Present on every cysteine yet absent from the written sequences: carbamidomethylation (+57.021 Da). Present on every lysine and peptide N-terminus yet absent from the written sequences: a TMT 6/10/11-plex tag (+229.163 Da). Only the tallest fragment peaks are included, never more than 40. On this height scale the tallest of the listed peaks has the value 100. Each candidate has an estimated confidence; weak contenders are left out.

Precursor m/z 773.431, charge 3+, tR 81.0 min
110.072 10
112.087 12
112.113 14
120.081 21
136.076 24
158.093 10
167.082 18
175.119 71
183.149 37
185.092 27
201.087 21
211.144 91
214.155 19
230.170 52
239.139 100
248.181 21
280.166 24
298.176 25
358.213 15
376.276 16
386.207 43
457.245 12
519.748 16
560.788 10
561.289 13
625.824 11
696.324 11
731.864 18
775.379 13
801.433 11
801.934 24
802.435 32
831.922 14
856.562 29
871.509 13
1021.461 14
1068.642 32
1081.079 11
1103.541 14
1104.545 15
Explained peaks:
y(1) +R: 175.119
y(8): 856.562
y(10) +PD: 1068.642
b(4): 696.324
b(7)^2 +RGE: 519.748
b(9)^2 +LV: 625.824
b(11)^2 +PD: 731.864
b(12)^2 +S: 775.379
b(13)^2 +L: 831.922
y(1)-17: 158.093
b(7)-17: 1021.461
Imm-R-17: 112.087
Imm-Y: 136.076
tag ion: 230.170
Leading candidate: GYMDRGELVPDSLVLGLVR
Est. probability: 90%
Modified residues: only the fixed ones | Elemental formula: C100[13C]4H173N26[15N]O30S | Monoisotopic mass: 2317.2667 Da | Matched intensity: 33% | Bonds covered: 7 of 18 | Protein match: Adenylate kinase (adk, Q31L26) | Species: Synechococcus elongatus | Neutral mass: 2317.271 Da

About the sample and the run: The sample comes from Synechococcus elongatus PCC 7942 = FACHB-805. Proteomic analysis of a Synechococcus elongatus PCC 7942 strain engineered for inducible sucrose secretion, to see how sucrose export changes the proteome. Samples were TMT-labelled and pooled, so the single run holds several conditions mixed together. The sample was digested using trypsin. Which instrument? Q Exactive HF.